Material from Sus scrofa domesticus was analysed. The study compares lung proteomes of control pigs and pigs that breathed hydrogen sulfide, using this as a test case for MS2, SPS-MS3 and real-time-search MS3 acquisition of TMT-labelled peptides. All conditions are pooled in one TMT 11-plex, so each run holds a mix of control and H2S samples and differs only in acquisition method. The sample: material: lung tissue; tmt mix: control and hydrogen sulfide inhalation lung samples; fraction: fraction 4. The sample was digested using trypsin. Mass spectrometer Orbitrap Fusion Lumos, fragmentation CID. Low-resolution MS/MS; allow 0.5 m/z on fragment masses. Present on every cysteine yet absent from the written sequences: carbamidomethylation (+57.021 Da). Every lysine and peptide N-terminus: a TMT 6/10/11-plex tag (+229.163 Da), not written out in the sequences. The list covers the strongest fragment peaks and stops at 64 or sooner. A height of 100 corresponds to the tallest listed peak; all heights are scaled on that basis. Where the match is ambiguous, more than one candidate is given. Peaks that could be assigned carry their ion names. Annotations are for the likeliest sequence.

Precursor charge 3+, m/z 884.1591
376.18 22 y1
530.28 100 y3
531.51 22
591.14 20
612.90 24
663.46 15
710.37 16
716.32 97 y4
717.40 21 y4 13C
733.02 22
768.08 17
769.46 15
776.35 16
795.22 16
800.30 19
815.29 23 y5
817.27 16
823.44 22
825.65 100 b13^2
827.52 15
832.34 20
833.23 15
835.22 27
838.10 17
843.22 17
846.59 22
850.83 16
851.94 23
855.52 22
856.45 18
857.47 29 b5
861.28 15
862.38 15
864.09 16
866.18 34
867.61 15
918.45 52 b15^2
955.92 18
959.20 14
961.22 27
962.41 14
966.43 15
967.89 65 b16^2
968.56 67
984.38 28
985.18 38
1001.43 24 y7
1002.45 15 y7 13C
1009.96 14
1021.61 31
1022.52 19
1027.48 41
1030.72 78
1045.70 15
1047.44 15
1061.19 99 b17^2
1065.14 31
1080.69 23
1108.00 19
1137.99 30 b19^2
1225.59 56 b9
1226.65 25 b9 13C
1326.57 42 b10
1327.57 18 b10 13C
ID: IWVNDPDGVTPLIGEVWPGK
Est. probability: 0.90
Alternative assignments: none found
Modifications: only the fixed ones
Chemical formula: C119[13C]8H194N26[15N]2O33
Intensity explained: 44%
Bonds covered: 8 of 19
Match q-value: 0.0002
Measured neutral mass: 2649.455 Da